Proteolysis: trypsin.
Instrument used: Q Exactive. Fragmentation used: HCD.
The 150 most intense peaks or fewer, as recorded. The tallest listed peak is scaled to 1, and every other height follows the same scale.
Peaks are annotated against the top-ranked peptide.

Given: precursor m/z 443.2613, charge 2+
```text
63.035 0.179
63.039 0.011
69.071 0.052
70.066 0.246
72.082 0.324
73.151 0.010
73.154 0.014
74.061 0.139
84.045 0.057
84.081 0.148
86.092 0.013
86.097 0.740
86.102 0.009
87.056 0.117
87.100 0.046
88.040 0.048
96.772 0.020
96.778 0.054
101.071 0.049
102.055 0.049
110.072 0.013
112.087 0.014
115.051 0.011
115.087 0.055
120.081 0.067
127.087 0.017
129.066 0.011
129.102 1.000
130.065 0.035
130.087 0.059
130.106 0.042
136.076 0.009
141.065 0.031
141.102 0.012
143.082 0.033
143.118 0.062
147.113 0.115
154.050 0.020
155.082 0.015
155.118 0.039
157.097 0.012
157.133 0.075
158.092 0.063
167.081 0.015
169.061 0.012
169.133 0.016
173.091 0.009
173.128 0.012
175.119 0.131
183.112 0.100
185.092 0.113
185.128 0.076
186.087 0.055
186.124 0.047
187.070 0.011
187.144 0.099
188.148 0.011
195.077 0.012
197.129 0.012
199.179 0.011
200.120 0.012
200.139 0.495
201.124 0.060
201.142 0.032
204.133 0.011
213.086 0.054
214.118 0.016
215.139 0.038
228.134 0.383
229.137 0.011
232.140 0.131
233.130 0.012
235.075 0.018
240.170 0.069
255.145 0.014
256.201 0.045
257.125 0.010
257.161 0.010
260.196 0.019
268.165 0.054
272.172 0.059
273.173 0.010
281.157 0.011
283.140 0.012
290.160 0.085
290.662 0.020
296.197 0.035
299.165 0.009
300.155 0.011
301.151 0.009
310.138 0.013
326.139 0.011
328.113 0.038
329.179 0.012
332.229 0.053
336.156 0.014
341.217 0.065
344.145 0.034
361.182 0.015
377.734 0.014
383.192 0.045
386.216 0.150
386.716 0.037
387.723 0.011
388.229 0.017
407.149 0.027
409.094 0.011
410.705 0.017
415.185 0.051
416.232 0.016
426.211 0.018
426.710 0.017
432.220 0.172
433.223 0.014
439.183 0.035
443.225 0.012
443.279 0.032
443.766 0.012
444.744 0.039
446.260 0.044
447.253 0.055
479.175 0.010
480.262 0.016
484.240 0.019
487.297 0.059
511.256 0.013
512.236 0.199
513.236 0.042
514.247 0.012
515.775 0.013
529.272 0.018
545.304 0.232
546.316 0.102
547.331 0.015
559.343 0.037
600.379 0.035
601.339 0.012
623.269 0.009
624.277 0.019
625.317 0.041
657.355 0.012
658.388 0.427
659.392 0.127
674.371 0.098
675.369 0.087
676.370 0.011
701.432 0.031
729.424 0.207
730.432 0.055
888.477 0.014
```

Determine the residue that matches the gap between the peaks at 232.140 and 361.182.
The difference is 129.042, which corresponds to glutamate (E), residue mass 129.043.

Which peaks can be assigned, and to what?
immonium V: 72.082
immonium E-H2O: 84.045
immonium L/I: 86.097
immonium L/I iso1: 87.100
immonium E: 102.055
immonium R-NH3: 112.087
a1+: 129.102
a1+ iso1: 130.106
b1+: 157.097
AL-CO internal: 157.133
y1-NH3+: 158.092
EG-H2O internal: 169.061
y1+: 175.119
AL internal: 185.128
EG internal: 187.070
a2+: 200.139
a2+ iso1: 201.142
b2+: 228.134
b2+ iso1: 229.137
y2+: 232.140
b3+: 341.217
y3+: 361.182
y4+: 432.220
y4+ iso1: 433.223
y5+: 545.304
y6+: 658.388
y6+ iso1: 659.392
y7+: 729.424
y7+ iso1: 730.432

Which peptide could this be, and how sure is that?
(+57.02)-VALLAEGR
Posterior probability: 0.85

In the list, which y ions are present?
y1, y2, y3, y4, y5, y6 and y7.

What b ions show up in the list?
b1, b2 and b3.

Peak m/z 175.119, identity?
m/z 175.119 is assigned as y1+, that is, the last residue (R), charge 1+.